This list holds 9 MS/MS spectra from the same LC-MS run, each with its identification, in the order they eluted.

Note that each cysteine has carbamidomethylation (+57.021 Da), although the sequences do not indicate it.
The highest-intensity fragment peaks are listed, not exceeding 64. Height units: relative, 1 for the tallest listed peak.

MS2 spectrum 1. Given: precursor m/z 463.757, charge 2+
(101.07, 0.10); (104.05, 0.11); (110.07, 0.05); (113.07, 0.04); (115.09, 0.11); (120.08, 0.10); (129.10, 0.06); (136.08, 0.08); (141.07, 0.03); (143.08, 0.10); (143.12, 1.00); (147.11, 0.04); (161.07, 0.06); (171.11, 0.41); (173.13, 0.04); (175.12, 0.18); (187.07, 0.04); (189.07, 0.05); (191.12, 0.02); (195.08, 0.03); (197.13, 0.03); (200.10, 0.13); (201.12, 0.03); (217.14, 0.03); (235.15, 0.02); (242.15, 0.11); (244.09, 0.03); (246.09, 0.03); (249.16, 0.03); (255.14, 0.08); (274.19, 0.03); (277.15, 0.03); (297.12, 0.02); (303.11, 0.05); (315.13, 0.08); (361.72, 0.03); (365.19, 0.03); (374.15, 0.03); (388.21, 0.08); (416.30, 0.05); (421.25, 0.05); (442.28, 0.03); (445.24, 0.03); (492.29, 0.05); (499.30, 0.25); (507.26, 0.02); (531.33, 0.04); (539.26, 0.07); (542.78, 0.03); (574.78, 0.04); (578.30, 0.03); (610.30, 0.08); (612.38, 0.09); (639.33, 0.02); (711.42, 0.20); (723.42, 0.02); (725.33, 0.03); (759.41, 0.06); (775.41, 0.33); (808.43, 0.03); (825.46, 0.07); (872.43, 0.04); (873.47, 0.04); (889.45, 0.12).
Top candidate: ADQLGGPIR
Assignment confidence: high
Close rivals: AQDLGIGPR [very low]
Different peptides fit this precursor.
Intensity explained: 15%
Precursor neutral mass: 925.499 Da
Assignments (top candidate):
175.12  y1
442.28  y4
499.30  y5
612.38  y6
187.07  b2
315.13  b3
723.42  y7-NH3
297.12  b3-H2O
101.07  Imm-Q
Likely interfering peptide: AVAAGMNPM[Oxidation]DLKR (3+), giving b2 171.11, b3 242.15, y3 416.30, y6 775.41, y7 889.45

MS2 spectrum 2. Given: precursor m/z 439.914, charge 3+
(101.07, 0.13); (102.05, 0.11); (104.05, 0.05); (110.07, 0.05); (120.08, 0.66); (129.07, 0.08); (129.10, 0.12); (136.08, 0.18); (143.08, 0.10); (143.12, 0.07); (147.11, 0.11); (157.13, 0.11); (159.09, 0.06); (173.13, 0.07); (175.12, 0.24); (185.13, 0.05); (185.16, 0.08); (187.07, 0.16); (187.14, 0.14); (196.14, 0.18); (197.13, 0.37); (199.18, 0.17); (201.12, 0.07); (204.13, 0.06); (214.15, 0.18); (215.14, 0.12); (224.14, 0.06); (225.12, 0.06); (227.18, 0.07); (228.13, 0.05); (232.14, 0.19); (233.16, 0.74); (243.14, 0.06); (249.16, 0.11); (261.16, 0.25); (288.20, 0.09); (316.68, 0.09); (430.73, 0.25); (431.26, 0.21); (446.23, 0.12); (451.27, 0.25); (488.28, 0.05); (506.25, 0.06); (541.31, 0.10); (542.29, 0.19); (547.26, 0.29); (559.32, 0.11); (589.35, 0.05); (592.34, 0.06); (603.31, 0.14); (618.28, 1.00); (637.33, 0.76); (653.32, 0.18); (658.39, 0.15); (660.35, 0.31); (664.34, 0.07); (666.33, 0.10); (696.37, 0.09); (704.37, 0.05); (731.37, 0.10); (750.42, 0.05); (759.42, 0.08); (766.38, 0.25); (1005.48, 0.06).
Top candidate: FRNEIVQGIGGK
Assignment confidence: very high
Intensity explained: 27%
Precursor neutral mass: 1316.720 Da
Assignments:
147.11  y1
204.13  y2
261.16  y3
431.26  y5
559.32  y6
658.39  y7
547.26  b4
660.35  b5
759.42  b6
129.10  y1-H2O
542.29  y6-NH3
228.13  internal-GIG
101.07  Imm-Q
102.05  Imm-E
120.08  Imm-F

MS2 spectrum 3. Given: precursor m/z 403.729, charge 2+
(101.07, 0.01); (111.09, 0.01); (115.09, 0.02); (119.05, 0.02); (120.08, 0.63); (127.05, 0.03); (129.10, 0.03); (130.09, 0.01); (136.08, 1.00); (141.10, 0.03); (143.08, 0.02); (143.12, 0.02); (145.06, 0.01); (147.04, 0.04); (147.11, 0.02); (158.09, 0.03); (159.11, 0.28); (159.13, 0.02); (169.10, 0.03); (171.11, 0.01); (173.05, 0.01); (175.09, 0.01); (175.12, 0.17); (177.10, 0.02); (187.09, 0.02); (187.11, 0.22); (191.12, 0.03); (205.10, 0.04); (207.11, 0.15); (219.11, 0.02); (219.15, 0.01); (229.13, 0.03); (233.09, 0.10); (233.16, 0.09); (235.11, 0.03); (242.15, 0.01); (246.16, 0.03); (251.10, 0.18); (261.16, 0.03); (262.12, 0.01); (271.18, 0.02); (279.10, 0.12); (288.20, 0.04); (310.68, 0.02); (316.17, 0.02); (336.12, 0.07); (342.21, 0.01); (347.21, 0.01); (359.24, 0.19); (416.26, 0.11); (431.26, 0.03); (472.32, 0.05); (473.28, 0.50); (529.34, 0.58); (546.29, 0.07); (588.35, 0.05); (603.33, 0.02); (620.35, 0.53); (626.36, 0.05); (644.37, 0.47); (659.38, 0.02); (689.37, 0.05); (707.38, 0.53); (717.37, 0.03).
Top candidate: VSFGGIAR
Assignment confidence: very high
Intensity explained: 52%
Precursor neutral mass: 805.443 Da
Assignments:
175.12  y1
246.16  y2
359.24  y3
416.26  y4
473.28  y5
620.35  y6
310.68  y6++
707.38  y7
187.11  b2
158.09  y1-NH3
229.13  y2-NH3
342.21  y3-NH3
689.37  y7-H2O
169.10  b2-H2O
316.17  b3-H2O
159.11  a2
143.12  internal-GI-CO
171.11  internal-GI
177.10  internal-FG-CO
205.10  internal-FG
207.11  internal-SF-CO
235.11  internal-SF
242.15  internal-GIA
262.12  internal-FGG
120.08  Imm-F

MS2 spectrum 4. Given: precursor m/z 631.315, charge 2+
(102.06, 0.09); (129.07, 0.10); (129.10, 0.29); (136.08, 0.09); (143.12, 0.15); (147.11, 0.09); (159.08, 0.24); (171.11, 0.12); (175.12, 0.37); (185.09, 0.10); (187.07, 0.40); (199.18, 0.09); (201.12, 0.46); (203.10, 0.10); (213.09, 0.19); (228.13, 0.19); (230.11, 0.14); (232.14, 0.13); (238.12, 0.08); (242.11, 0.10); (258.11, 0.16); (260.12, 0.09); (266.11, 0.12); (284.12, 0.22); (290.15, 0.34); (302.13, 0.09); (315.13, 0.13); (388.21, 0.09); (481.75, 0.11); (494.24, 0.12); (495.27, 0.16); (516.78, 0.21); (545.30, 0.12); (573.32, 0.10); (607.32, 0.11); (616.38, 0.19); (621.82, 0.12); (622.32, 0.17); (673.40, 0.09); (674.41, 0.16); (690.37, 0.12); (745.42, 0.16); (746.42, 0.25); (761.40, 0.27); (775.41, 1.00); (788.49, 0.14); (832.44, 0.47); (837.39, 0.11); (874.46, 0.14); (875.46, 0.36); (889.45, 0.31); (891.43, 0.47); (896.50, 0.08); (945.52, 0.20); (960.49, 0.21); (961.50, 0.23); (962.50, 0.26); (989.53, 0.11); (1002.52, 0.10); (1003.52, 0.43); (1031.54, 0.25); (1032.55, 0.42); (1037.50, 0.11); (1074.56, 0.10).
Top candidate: ETAANPALFDGR
Assignment confidence: very high
Intensity explained: 30%
Precursor neutral mass: 1260.615 Da
Assignments:
175.12  y1
232.14  y2
494.24  y4
607.32  y5
775.41  y7
388.21  y7++
889.45  y8
960.49  y9
1031.54  y10
302.13  b3
213.09  b2-H2O
284.12  b3-H2O
102.06  a1
203.10  a2
961.50  y9 13C
962.50  y9 13C2
Likely interfering peptide: DAAGAEEGGLLTR (2+), giving b2 187.07, b3 258.11, b4 315.13, y6 616.38, y7 745.42, y8 874.46, y10 1002.52

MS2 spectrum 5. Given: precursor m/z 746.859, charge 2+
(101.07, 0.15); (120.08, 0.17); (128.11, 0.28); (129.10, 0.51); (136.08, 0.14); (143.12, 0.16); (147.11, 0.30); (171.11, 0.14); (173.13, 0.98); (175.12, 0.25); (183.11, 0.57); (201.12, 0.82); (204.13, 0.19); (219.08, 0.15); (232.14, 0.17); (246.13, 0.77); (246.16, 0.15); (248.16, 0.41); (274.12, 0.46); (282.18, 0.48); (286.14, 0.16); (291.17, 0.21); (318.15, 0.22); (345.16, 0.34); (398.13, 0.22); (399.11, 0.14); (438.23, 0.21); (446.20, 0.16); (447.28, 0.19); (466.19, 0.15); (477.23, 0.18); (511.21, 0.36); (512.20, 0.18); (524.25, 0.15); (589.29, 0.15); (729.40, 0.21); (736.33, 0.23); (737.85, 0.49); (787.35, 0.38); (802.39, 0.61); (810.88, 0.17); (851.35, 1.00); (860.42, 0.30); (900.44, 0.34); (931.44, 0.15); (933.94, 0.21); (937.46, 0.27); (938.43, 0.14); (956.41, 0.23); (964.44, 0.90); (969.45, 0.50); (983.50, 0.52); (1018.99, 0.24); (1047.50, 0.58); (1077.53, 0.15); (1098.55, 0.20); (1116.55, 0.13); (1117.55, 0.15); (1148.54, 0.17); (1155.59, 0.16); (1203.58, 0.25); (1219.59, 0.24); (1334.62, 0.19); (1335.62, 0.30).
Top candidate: EAGHDFDAIVFSGK
Assignment confidence: high
Intensity explained: 13%
Precursor neutral mass: 1491.703 Da
Assignments:
147.11  y1
204.13  y2
291.17  y3
438.23  y4
1098.55  y10
956.41  b9
129.10  y1-H2O
737.85  prec-H2O++
120.08  Imm-F
Likely interfering peptide: VTVAM[Oxidation]VDAVMSGKEPEVNDTK (3+), giving b2 201.12, y2 248.16, y4 477.23, y7 802.39, y8 931.44, y10 1116.55, y11 1203.58, y12 1334.62

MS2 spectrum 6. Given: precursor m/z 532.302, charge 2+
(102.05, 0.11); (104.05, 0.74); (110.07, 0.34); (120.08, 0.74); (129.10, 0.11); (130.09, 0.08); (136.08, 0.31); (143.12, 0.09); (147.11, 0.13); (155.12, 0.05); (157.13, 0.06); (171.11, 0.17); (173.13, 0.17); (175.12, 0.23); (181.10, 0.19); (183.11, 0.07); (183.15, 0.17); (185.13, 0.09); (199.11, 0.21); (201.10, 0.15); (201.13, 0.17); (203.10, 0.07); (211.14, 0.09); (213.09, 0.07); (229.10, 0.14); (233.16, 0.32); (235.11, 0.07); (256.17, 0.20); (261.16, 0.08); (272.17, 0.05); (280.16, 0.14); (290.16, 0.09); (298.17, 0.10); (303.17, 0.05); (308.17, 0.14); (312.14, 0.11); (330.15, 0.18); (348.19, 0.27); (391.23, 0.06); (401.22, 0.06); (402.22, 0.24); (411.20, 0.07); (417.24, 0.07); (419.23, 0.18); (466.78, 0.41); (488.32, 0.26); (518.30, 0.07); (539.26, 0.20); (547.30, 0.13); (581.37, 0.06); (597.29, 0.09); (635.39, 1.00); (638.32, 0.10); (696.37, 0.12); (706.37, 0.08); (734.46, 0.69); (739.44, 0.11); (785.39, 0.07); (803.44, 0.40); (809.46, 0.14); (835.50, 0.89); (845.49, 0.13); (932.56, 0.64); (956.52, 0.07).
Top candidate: MPTVFTVLR
Assignment confidence: very high
Intensity explained: 57%
Precursor neutral mass: 1062.589 Da
Assignments:
175.12  y1
488.32  y4
635.39  y5
734.46  y6
835.50  y7
932.56  y8
466.78  y8++
229.10  b2
330.15  b3
312.14  b3-H2O
411.20  b4-H2O
201.10  a2
171.11  internal-PT-CO
181.10  internal-PT-H2O
199.11  internal-PT
280.16  internal-PTV-H2O
298.17  internal-PTV
348.19  internal-TVF
104.05  Imm-M
120.08  Imm-F

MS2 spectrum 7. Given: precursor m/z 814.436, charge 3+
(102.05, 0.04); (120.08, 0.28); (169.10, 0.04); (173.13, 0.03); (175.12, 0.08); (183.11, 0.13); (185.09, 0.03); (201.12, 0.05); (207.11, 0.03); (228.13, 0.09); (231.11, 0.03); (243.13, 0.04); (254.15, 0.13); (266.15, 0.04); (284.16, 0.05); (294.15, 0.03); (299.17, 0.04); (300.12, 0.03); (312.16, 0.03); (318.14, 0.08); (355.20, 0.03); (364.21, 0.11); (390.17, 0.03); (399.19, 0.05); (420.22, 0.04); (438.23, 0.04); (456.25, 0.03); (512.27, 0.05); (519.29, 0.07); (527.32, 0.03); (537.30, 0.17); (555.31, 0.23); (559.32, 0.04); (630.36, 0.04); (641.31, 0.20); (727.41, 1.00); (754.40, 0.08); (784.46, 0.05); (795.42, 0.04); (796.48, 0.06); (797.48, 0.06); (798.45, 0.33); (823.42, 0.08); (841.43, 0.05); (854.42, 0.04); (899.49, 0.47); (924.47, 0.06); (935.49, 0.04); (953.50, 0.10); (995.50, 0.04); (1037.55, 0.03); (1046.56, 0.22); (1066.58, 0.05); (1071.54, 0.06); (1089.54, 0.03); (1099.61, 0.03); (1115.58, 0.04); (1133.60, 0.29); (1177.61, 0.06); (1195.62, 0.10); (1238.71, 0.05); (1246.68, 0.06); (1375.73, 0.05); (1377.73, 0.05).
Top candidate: VTAPSVPSDVIEISFTAPAAELAR
Assignment confidence: very high
Intensity explained: 80%
Organism: Rhizobium johnstonii
Precursor neutral mass: 2440.286 Da
Assignments:
175.12  y1
559.32  y5
630.36  y6
727.41  y7
364.21  y7++
798.45  y8
899.49  y9
1046.56  y10
1133.60  y11
1246.68  y12
1375.73  y13
201.12  b2
456.25  b5
555.31  b6
854.42  b9
953.50  b10
1066.58  b11
1195.62  b12
1115.58  y11-H2O
183.11  b2-H2O
254.15  b3-H2O
438.23  b5-H2O
537.30  b6-H2O
1177.61  b12-H2O
1377.73  b14-H2O
173.13  a2
527.32  a6
169.10  internal-AP
185.09  internal-PS
243.13  internal-IE
266.15  internal-PSV-H2O
284.16  internal-PSV
300.12  internal-PSD
355.20  internal-APSV
399.19  internal-VPSD
512.27  internal-PSDVI
641.31  internal-PSDVIE
102.05  Imm-E
120.08  Imm-F

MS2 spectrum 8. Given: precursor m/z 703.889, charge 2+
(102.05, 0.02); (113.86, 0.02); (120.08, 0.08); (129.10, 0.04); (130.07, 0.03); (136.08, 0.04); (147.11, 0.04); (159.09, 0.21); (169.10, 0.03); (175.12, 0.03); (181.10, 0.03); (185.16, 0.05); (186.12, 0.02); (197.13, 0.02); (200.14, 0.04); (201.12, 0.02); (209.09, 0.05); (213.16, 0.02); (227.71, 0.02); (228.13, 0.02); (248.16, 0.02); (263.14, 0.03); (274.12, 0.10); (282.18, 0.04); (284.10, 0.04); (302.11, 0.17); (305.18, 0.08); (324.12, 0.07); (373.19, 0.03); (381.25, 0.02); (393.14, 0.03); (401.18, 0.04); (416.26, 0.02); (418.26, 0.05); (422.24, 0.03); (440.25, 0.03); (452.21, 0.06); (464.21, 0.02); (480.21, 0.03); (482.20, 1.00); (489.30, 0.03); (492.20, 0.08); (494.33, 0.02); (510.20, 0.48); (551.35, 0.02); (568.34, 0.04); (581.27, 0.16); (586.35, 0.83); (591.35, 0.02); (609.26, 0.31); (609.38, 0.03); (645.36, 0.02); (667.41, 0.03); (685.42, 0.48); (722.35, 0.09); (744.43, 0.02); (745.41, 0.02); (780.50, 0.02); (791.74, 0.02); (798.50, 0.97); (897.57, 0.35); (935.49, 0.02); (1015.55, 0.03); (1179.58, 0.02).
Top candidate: [Gln->pyro-Glu]-QPDWVIVPALGTK
Assignment confidence: very high
Intensity explained: 86%
Precursor neutral mass: 1405.763 Da
Assignments:
147.11  y1
248.16  y2
305.18  y3
418.26  y4
489.30  y5
586.35  y6
685.42  y7
798.50  y8
897.57  y9
209.09  b2
324.12  b3
510.20  b4
609.26  b5
722.35  b6
129.10  y1-H2O
568.34  y6-H2O
667.41  y7-H2O
780.50  y8-H2O
181.10  a2
482.20  a4
581.27  a5
169.10  internal-PA
185.16  internal-VI-CO
197.13  internal-VP
213.16  internal-VI
274.12  internal-DW-CO
282.18  internal-PAL
302.11  internal-DW
381.25  internal-IVPA
401.18  internal-DWV
440.25  internal-PALGT
159.09  Imm-W

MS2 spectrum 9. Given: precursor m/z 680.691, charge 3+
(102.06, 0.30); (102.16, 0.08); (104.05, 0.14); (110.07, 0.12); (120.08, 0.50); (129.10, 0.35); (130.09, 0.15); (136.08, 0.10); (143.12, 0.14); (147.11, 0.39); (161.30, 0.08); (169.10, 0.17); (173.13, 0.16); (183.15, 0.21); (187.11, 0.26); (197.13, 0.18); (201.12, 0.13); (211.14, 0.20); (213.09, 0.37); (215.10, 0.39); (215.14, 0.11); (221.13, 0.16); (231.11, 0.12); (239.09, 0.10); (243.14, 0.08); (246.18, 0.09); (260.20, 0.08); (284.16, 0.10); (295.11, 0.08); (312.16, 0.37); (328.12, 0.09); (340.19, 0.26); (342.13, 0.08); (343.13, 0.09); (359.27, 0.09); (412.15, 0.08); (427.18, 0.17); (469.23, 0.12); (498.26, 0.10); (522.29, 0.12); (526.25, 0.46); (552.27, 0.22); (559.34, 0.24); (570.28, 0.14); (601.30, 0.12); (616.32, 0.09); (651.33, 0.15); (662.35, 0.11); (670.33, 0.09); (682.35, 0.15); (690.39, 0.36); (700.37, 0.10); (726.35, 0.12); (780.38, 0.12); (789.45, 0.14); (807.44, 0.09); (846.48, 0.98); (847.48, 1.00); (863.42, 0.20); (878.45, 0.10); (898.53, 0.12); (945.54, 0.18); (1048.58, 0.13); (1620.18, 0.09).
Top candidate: VDPDVPIEETVGVMAELVK
Assignment confidence: very high
Intensity explained: 59%
Precursor neutral mass: 2039.051 Da
Assignments:
147.11  y1
246.18  y2
359.27  y3
559.34  y5
690.39  y6
789.45  y7
846.48  y8
945.54  y9
807.44  y15++
215.10  b2
312.16  b3
427.18  b4
526.25  b5
129.10  y1-H2O
130.09  y1-NH3
700.37  y13-H2O++
187.11  a2
284.16  a3
498.26  a5
328.12  internal-DPD
340.19  internal-PIE
469.23  internal-PIEE
522.29  internal-PDVPI
570.28  internal-PIEET
651.33  internal-PDVPIE
102.06  Imm-E
104.05  Imm-M
847.48  y8 13C

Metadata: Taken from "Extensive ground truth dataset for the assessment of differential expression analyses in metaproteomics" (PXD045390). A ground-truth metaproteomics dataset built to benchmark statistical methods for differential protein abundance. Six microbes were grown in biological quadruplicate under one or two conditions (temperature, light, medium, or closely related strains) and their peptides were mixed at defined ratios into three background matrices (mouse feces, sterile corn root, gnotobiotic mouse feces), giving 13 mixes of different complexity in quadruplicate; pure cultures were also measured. The peptides result from digestion with trypsin. Spectra from Orbitrap Exploris 480, fragmentation method HCD.